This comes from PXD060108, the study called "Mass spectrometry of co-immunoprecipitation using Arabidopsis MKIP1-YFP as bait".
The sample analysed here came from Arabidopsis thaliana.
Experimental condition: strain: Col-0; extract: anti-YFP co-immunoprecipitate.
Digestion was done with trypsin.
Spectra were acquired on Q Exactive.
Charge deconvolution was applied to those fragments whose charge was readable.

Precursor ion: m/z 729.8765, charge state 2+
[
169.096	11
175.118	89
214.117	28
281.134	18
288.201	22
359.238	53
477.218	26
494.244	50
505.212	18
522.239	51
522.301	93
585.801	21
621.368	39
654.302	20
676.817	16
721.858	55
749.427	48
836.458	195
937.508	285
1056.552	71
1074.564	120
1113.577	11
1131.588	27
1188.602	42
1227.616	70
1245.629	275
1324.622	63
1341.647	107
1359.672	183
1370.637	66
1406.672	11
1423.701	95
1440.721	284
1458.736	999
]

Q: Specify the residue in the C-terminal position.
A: Arginine, i.e. R.

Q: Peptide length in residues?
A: 14 residues.

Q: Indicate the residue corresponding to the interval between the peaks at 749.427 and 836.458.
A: Taking the difference yields 87.031, in agreement with serine (S), residue mass 87.032.

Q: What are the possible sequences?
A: {"VNGGGHTSQVYAIR": "very strong"}

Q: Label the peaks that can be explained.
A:
- 175.118: y1
- 288.201: y2
- 359.238: y3
- 522.301: y4
- 621.368: y5
- 749.427: y6
- 836.458: y7
- 937.508: y8
- 1074.564: y9
- 1131.588: y10
- 1188.602: y11
- 1245.629: y12
- 1359.672: y13
- 214.117: b2
- 522.239: b6
- 1056.552: y9-H2O
- 1113.577: y10-H2O
- 585.801: y11-H2O 2+
- 1227.616: y12-H2O
- 1341.647: y13-H2O
- 505.212: b6-NH3
- 494.244: a6
- 1458.736: prec

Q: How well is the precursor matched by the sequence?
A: Since the calculated m/z is 729.8760, the error works out to +0.6 ppm.

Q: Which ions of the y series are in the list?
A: y1, y2, y3, y4, y5, y6, y7, y8, y9, y10, y11, y12 and y13.

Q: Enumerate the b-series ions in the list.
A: b2 and b6.

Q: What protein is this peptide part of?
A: Small ribosomal subunit protein uS9z (RPS16A, Q9SK22), residues 72 to 85; number of other genes with the same peptide: 3.